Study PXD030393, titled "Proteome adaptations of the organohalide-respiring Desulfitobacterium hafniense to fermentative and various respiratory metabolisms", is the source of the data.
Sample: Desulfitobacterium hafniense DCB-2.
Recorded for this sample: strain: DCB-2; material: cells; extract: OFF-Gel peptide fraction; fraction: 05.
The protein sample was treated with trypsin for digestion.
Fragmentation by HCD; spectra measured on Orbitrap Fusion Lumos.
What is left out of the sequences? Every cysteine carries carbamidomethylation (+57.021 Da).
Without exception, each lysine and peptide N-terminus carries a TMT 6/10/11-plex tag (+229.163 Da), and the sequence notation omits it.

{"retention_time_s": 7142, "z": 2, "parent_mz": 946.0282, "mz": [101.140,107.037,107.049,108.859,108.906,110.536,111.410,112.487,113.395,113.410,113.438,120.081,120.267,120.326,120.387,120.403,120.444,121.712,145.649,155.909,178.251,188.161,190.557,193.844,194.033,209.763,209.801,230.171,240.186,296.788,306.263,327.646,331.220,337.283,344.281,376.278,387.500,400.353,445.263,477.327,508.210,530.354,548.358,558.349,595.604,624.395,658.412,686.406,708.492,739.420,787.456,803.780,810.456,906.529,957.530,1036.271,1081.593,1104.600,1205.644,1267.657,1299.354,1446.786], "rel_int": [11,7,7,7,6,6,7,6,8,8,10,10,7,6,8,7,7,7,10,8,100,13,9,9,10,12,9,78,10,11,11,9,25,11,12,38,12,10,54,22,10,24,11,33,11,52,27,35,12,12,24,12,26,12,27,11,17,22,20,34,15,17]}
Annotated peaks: immonium F 120.081; intact tag 230.171; b1+ 331.220; y1+ 376.278; b2+ 445.263; y2+ 477.327; a3+ 530.354; b3+ 558.349; y3+ 624.395; a4+ 658.412; b4+ 686.406; y4+ 739.420; b5+ 787.456; y5+ 810.456; y6+ 957.530; b7+ 1081.593; y7+ 1104.600; y8+ 1205.644; b9+ 1267.657; y10+ 1446.786
Likeliest peptide: TNLQTFFADFTK [99%]
Modifications: only the fixed ones; Calculated mass: 1890.0293 Da; Precursor error: +6.6 ppm; Intensity explained: 55%; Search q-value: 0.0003; Protein match: Haloacid dehalogenase domain protein hydrolase (Dhaf_3082, B8G044); Protein's organism: Desulfitobacterium hafniense; Neutral mass: 1890.042 Da